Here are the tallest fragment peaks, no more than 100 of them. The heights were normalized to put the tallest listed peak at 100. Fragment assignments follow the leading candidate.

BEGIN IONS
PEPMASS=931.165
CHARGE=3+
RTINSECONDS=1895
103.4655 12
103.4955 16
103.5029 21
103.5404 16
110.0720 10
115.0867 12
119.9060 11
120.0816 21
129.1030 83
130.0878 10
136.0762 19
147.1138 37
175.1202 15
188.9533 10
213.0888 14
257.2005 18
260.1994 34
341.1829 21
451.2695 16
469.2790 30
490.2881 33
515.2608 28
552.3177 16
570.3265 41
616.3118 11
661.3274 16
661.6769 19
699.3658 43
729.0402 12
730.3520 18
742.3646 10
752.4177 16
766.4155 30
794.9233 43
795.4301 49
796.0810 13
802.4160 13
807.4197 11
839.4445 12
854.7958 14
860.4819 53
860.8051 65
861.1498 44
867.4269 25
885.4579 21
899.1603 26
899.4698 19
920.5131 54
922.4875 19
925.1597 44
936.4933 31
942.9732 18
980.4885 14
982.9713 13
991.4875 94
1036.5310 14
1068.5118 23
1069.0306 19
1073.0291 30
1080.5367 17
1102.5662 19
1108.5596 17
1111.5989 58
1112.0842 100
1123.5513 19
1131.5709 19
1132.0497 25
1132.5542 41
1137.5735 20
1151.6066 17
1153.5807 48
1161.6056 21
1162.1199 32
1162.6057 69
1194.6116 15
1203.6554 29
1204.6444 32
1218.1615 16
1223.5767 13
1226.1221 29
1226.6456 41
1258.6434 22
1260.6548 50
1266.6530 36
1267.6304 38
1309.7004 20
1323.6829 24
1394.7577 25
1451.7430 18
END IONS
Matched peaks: 147.1138 is y1; 260.1994 is y2; 490.2881 is y4; 920.5131 is y8; 1203.6554 is y10; 1260.6548 is y11; 699.3658 is y12^2; 1111.5989 is y19^2; 1162.1199 is y20^2; 213.0888 is b2; 341.1829 is b3; 469.2790 is b4; 570.3265 is b5; 1394.7577 is b12; 766.4155 is b13^2; 794.9233 is b14^2; 936.4933 is b16^2; 1151.6066 is b20^2; 1266.6530 is b22^2; 129.1030 is y1-H2O; 130.0878 is y1-NH3; 1102.5662 is y19-H2O^2; 1153.5807 is y20-NH3^2; 451.2695 is b4-H2O; 552.3177 is b5-H2O; 925.1597 is precursor-H2O^3; 661.3274 is internal PSFVTE; 110.0720 is imm H; 120.0816 is imm F; 795.4301 is b14^2 iso1
Best hit: PDKKTPKLDELEHGPWPSFVTEIK (0.90)
Formula: C129H199N31O38 | Share of listed intensity explained: 41% | Cleavages seen: 11 of 23 | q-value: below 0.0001 | From protein: Sulfite reductase (NADPH) (DEACI_0668, A0A8S0W6P1) | Location: 2-25 | Organism: Acididesulfobacillus acetoxydans | Order not shown by the fragments: P1-D2, P6-E12, P15-W16, P17-V20, T21-E22
Probably co-isolated: AAVNEQTYKDFLAKYPSYQVALDQLHNTPENR/4 at m/z 931.72, with 175.1202 is y1; 515.2608 is y4; 616.3118 is y5; 730.3520 is y6; 1108.5596 is y9; 1223.5767 is y10

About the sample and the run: The sample material stems from Acididesulfobacillus acetoxydans. Recorded for this sample: strain: DSM 29876; material: cells; medium: anoxic basal medium with glycerol and yeast extract; time: mid-exponential phase; treatment: sulfate as electron acceptor (20 mM sulfate). For digestion, trypsin was used. How were the spectra acquired? On Orbitrap Exploris 480, using HCD.